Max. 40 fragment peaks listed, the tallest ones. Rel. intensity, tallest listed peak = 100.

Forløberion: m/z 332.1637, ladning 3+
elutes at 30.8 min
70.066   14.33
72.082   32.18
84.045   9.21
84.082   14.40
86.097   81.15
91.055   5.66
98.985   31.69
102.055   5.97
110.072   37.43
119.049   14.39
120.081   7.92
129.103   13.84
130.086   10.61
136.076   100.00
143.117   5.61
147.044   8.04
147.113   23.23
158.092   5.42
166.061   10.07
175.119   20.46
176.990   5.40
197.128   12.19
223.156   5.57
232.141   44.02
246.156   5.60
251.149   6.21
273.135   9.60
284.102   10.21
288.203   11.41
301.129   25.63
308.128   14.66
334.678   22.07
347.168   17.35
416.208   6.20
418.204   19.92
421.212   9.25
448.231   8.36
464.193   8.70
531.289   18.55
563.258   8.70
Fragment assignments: y1 +R (175.119), y2 +G (232.141), y3 +N(+0.98) (347.168), y4 +A (418.204), y5 +L (531.289), y6++ +H (334.678), y7++ +Y (416.208), b3 +YYH (464.193), y1-NH3 (158.092), int. HL-CO (223.156), int. HL (251.149), int. YH-CO (273.135), int. YH (301.129), L/I immonium (86.097), H immonium (110.072), Y immonium (136.076)
Suggested sequence: YYHLAN(+0.98)GR (confidence 99%)
Modified residues: deamidation on N6
Calculated mass: 993.4668 Da
Intensity explained: 59%
Bond coverage: 7 of 7
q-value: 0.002
Protein: Alternative N-terminal open reading frame of ZYX-1 (azyx-1, A0A9J5HVW4)
Residues: 51-58
Taxon: Caenorhabditis elegans
Order not fixed by the main ion series: none

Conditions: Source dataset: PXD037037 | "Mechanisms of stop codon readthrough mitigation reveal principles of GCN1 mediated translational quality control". The study's record names Caenorhabditis elegans and Homo sapiens. Protein cleavage by trypsin. Run on Q Exactive HF, fragmented with HCD.